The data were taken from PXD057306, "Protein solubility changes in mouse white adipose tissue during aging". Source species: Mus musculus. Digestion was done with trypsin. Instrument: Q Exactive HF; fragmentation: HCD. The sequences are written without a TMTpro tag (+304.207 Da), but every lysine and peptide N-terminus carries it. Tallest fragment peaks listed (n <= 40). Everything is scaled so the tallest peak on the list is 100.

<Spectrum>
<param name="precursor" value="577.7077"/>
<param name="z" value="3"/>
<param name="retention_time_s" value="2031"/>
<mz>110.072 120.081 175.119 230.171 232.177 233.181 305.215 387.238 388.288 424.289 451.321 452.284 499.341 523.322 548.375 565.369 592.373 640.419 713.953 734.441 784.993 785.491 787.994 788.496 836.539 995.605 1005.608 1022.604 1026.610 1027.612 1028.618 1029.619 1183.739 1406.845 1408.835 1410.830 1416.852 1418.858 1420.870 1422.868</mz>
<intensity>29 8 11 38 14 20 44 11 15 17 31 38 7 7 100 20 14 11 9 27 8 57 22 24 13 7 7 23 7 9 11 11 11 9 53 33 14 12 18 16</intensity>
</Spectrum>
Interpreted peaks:
m/z 120.08: imm F
m/z 305.22: whole tag
m/z 424.29: a1
m/z 451.32: y1
m/z 452.28: b1
m/z 499.34: b3^2+
m/z 548.38: y2
m/z 565.37: b2
m/z 592.37: b5^2+
m/z 640.42: y6^2+
m/z 734.44: y4
m/z 1183.74: b5
Candidates:
- FLKGEPK: secure, 99%
Mods: only the fixed ones | Elemental formula: C63[13C]21H138N12[15N]6O19 | Explained intensity: 39% | Bond coverage: 5 of 6 | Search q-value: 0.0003 | Neutral mass: 1730.101 Da